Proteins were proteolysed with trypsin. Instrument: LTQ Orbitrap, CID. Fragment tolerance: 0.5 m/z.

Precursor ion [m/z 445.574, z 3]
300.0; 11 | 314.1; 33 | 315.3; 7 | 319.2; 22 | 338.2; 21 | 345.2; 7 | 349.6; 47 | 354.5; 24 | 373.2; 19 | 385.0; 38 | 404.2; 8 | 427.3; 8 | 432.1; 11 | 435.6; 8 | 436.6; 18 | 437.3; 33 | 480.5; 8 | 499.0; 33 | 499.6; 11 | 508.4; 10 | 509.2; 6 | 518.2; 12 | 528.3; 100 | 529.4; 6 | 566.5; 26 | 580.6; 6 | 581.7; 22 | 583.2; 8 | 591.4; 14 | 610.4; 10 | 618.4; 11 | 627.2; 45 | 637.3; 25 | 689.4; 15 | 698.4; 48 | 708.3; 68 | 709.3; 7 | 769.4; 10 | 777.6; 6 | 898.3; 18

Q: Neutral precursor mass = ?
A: With 1.00728 as the proton mass, (m/z − 1.00728) × 3 = 1333.700 Da.

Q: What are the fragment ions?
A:
314.1 b6^2
319.2 y5^2
338.2 y2
349.6 b7^2
354.5 y6^2
385.0 b8^2
404.2 y7^2
437.3 y3
499.0 b10^2
528.3 b5
529.4 b5 M+1
566.5 y4 or y10-H2O^2
580.6 b11^2
627.2 b6
637.3 y5
698.4 b7
708.3 y6
709.3 y6 M+1
769.4 b8
898.3 b9

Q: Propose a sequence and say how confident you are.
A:
* KGENVVAAEVYR (99%)

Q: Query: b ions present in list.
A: b5, b6, b7, b8, b9, b10 and b11.

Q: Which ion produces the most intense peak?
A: The ion b5 accounts for m/z 528.3: the first 5 residues (KGENV), charge 1+.

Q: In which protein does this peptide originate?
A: beta-galactosidase (Amuc_0824, B2UQC2), residues 218 to 229.

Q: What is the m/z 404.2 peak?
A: The peak at m/z 404.2 is assigned to y7^2, which represents the last 7 residues (VAAEVYR), charge 2+.